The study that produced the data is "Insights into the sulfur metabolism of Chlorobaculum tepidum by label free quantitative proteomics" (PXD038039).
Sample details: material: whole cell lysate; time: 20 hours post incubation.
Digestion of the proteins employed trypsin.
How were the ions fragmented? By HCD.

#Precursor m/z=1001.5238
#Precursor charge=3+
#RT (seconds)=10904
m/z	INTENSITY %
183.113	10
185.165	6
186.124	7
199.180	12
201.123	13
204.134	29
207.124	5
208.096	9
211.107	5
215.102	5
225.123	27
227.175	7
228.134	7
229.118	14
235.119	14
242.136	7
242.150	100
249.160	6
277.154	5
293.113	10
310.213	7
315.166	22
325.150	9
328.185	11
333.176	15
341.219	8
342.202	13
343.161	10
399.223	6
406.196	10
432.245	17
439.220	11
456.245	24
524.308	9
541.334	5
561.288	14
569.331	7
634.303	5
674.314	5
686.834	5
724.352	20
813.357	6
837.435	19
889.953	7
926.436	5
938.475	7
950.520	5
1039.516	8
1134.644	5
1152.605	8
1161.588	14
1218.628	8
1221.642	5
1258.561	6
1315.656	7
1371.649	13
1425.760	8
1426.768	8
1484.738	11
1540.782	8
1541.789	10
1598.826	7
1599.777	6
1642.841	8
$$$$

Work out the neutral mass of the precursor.
3001.550 Da, which is the difference m/z − 1.00728 multiplied by 3.

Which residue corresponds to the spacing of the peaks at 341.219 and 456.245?
That is a gap of 115.026, so it matches aspartate (D) (residue mass 115.027).

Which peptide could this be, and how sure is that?
LQVDILGLSTSPHTN[+0.9840]GAYALILYEVEGK
Assignment confidence: 95%

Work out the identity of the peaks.
204.134: y2 +GK, 333.176: y3 +E, 432.245: y4 +V, 561.288: y5 +E, 724.352: y6 +Y, 837.435: y7 +L, 950.520: y8 +I, 1134.644: y10 +AL, 1425.760: y13 +GAY, 1540.782: y14 +N[+0.9840], 889.953: y16(2+) +HT, 938.475: y17(2+) +P, 242.150: b2 +LQ, 341.219: b3 +V, 456.245: b4 +D, 569.331: b5 +I, 1221.642: b23(2+), 186.124: y2-H2O, 315.166: y3-H2O, 225.123: b2-NH3, 439.220: b4-NH3, 541.334: a5, 183.113: LS-H2O internal, 199.180: IL-CO internal, 201.123: LS internal, 207.124: PH-CO internal, 215.102: VD internal, 227.175: IL internal, 228.134: QV internal, 229.118: DI internal, 235.119: PH internal, 249.160: LY-CO internal, 277.154: LY internal, 293.113: YE internal, 328.185: VDI internal, 342.202: DIL internal, 343.161: QVD internal, 399.223: DILG internal, 406.196: LYE internal, 1426.768: y13 iso1, 1541.789: y14 iso1

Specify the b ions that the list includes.
b2, b3, b4, b5 and b23.